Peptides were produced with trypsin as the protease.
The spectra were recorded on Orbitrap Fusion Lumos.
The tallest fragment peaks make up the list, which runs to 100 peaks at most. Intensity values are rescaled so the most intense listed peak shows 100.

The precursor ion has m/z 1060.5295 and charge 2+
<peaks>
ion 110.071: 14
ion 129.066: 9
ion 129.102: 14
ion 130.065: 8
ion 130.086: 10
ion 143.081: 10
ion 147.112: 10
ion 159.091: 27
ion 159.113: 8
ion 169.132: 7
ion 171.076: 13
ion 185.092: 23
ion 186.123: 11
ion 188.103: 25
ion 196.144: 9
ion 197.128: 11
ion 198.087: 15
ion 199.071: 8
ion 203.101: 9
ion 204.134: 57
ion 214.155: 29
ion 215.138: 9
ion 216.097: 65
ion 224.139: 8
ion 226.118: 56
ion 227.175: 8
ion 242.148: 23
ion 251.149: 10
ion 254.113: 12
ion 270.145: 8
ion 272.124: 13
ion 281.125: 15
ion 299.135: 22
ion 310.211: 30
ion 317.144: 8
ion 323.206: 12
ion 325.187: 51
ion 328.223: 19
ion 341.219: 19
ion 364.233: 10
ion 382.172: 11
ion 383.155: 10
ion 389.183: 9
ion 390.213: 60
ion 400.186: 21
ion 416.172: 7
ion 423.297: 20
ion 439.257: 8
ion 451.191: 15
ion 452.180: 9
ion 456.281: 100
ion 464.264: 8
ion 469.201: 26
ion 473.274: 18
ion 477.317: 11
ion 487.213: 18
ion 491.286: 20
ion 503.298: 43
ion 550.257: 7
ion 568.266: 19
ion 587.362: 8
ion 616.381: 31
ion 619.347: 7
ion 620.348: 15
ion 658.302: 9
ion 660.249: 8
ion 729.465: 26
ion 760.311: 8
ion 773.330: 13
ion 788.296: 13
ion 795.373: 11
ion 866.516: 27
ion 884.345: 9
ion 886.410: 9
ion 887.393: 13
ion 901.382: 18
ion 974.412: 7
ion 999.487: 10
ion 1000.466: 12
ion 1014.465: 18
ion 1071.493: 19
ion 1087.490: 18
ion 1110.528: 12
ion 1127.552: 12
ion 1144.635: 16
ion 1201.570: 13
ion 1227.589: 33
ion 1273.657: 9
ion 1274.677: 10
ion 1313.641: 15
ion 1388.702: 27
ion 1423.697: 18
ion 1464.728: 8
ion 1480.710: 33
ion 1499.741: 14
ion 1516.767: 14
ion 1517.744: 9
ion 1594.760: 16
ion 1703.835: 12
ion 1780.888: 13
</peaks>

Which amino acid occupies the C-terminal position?
Lysine [K].

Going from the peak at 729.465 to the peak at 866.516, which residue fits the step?
The separation is 137.051, consistent with histidine (H) at residue mass 137.059.

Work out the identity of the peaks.
- b2, 216.097
- y3, 390.213
- y2, 204.134
- y4, 503.298
- y5, 616.381
- y7, 866.516
- imm W, 159.091
- y11, 1388.702
- y6, 729.465
- a2, 188.103
- b3-H2O, 299.135
- b4-H2O, 400.186
- b5-H2O, 487.213
- y9, 1144.635
- b2-H2O, 198.087
- imm H, 110.071
- y12-NH3, 1499.741
- y12, 1516.767
- y1-H2O, 129.102
- y2-H2O, 186.123
- int HLLL, 477.317
- int HLL, 364.233
- y1, 147.112
- y1-NH3, 130.086
- b3, 317.144
- b2-NH3, 199.071
- int FMH, 416.172

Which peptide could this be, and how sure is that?
NTTTSVQDEFMHLLLWGK
Reliability: firm, 99%